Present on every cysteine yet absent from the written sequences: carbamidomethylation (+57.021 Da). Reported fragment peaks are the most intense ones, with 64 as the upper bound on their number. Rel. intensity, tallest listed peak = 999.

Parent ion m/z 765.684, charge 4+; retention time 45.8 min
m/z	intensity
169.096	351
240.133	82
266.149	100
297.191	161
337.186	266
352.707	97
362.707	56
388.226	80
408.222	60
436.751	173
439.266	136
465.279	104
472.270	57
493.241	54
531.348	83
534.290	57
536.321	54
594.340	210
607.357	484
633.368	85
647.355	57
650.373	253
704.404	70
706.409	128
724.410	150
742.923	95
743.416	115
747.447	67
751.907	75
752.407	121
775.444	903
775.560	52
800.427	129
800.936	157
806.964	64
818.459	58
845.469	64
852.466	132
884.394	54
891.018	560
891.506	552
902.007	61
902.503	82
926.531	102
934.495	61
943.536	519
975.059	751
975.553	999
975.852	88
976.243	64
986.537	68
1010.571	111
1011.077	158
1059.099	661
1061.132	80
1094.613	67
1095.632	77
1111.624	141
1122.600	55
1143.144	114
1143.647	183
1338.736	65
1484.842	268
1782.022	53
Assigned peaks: 531.348 y5, 1484.842 y12, 742.923 y12^2+, 806.964 y13^2+ +K, 891.018 y15^2+ +PA, 594.340 y15^3+, 926.531 y16^2+ +A, 975.059 y17^2+ +P, 650.373 y17^3+, 1010.571 y18^2+ +A, 1059.099 y19^2+ +P, 706.409 y19^3+, 1094.613 y20^2+ +A, 1143.144 y21^2+ +P, 818.459 y23^3+ +PA, 297.191 b3 +KPA, 439.266 b5 +AA, 536.321 b6 +P, 607.357 b7 +A, 704.404 b8 +P, 352.707 b8^2+, 775.444 b9 +A, 388.226 b9^2+, 436.751 b10^2+ +P, 943.536 b11 +A, 472.270 b11^2+, 1111.624 b13 +PA, 724.410 b17^2+, 747.447 a9, 169.096 int. PA, 240.133 int. PAA, 266.149 int. PAP, 337.186 int. APAP, 408.222 int. PAAAP, 465.279 int. PAPAK, 975.553 y17^2+ isotope, 1011.077 y18^2+ isotope, 1143.647 y21^2+ isotope
Top candidate: KPAAAPAPAPAPAPAPAKPKEEK(+114.04)IDLSAIK
Confidence in the match: uncertain
Competing matches: KPAAAPAPAPAPAPAPAKPK(+114.04)EEKIDLSAIK, uncertain
Protein match: Myosin light chain 1/3, skeletal muscle isoform (Myl1, P05977)
Position in protein: 9-38
Protein's organism: Mus musculus

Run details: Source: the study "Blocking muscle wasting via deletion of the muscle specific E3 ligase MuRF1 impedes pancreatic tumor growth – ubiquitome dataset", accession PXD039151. Sample: Mus musculus. Tibialis anterior muscles pooled per group (3-6 mice), proteins extracted and trypsin digested, diGly (K-ε-GG) peptides enriched with the PTMScan Ubiquitin Remnant Motif kit, LC-MS/MS on Orbitrap Fusion Lumos. The enzyme used for digestion was trypsin. Acquisition details: instrument Orbitrap Fusion Lumos, fragmentation HCD.